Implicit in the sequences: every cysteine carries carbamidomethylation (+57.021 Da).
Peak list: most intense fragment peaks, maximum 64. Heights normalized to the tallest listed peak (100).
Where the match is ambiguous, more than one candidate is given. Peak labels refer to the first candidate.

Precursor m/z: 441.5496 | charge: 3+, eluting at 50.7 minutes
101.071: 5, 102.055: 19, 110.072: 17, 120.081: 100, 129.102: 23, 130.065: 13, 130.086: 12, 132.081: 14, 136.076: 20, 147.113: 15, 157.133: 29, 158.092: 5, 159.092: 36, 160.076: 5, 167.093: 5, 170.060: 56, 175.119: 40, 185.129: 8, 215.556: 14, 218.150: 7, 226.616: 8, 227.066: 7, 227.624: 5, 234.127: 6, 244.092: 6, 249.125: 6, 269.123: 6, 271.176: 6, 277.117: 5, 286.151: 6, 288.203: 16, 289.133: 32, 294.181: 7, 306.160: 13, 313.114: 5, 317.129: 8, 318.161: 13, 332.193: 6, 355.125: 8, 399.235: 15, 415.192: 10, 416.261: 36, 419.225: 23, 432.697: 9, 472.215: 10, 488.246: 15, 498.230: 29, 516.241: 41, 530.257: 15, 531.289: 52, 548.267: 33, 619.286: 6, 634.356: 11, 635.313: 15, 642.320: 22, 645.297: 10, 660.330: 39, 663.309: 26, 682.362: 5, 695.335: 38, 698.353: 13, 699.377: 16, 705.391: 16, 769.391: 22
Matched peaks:
175.119 y(1)
288.203 y(2)
416.261 y(3)
531.289 y(4)
660.330 y(5)
286.151 b(2)
415.192 b(3)
516.241 b(4)
663.309 b(5)
158.092 y(1)-NH3
271.176 y(2)-NH3
399.235 y(3)-NH3
642.320 y(5)-H2O
269.123 b(2)-NH3
498.230 b(4)-H2O
645.297 b(5)-H2O
102.055 a(1)
488.246 a(4)
635.313 a(5)
244.092 internal-DQ
249.125 internal-TF
277.117 internal-FE
101.071 Imm-Q
120.081 Imm-F
Likeliest peptide: ERETFEDQIR (prob. 0.99)
PTMs: none
Elemental formula: C55H87N17O21
Error: +0.5 ppm
Intensity explained: 46%
Cleavages seen: 8 of 9
Neutral mass: 1321.627 Da

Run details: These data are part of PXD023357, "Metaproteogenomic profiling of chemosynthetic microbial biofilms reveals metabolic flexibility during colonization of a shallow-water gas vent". The sample: organism: microbial mat metagenome (Epsilon- and Gammaproteobacteria); material: filamentous microbial biofilm; setting: shallow-water marine gas vent, about 3 m depth; extract: total protein, Laemmli buffer and urea, in-gel trypsin digest; method: label-free nanoLC-MS/MS, C18, Q Exactive HF, data-dependent acquisition. The sample was digested using trypsin.